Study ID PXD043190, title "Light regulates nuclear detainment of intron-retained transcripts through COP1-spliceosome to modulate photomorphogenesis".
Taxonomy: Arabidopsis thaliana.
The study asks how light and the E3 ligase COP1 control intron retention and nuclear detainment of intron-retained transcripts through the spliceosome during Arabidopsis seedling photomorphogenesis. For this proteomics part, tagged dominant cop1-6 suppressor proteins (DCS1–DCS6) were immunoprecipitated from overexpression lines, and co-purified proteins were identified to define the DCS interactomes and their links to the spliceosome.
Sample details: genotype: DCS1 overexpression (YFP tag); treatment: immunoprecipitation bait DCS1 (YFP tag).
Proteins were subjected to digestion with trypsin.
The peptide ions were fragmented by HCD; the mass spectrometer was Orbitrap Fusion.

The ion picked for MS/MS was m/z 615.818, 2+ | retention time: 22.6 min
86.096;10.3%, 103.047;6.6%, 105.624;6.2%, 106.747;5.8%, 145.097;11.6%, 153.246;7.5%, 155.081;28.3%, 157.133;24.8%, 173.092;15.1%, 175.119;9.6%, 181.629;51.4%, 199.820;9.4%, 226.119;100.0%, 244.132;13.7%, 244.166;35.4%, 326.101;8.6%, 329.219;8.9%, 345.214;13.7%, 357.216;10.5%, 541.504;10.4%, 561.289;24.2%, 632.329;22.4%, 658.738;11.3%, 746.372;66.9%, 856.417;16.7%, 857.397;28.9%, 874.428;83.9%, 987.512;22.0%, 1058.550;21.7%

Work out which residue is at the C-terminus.
Residue: lysine (K).

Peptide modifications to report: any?
None.

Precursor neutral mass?
The value is 1229.621 Da, the product of (m/z − 1.00728) and 2.

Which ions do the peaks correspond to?
  226.119 b3-H2O
  874.428 y8
  746.372 y7
  244.166 y2
  857.397 y8-NH3
  155.081 b2-H2O
  561.289 y5
  632.329 y6
  987.512 y9
  1058.550 y10
  856.417 y8-H2O
  173.092 b2
  345.214 y3
  244.132 b3
  145.097 a2
  357.216 b4
  86.096 immonium L/I
  329.219 a4

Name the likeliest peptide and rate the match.
ATAIQNASETPK, probability 99%

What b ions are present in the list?
b2, b3 and b4.